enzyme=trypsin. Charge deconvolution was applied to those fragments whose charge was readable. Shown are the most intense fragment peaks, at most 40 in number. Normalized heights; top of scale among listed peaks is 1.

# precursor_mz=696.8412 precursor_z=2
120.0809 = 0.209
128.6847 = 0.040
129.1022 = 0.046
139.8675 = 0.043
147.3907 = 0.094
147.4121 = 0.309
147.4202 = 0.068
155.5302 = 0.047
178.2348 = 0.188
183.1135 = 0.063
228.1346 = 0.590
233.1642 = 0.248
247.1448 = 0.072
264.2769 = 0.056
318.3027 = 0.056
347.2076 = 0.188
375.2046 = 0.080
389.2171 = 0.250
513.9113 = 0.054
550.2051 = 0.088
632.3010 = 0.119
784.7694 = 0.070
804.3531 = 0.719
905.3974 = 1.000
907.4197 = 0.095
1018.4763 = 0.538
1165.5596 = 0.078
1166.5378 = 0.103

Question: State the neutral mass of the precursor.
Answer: 1391.668 Da, from (m/z − 1.00728) × 2.

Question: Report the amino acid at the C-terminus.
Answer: Lysine, symbol K.

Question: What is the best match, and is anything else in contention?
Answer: GAVFLTGDNENQK
Confidence in the match: 99%

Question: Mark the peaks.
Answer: 389.2171 is y3, 632.3010 is y5, 804.3531 is y7, 905.3974 is y8, 1018.4763 is y9, 1165.5596 is y10, 228.1346 is b3, 375.2046 is b4, 129.1022 is y1-H2O, 347.2076 is a4, 247.1448 is internal VF, 120.0809 is imm F

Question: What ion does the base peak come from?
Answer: m/z 905.3974 is identified as y8, representing the last 8 residues (TGDNENQK), charge 1+.

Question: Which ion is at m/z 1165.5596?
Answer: m/z 1165.5596 represents y10, namely the last 10 residues (FLTGDNENQK), charge 1+.

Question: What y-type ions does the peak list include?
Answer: y3, y5, y7, y8, y9 and y10.

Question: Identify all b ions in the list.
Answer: b3 and b4.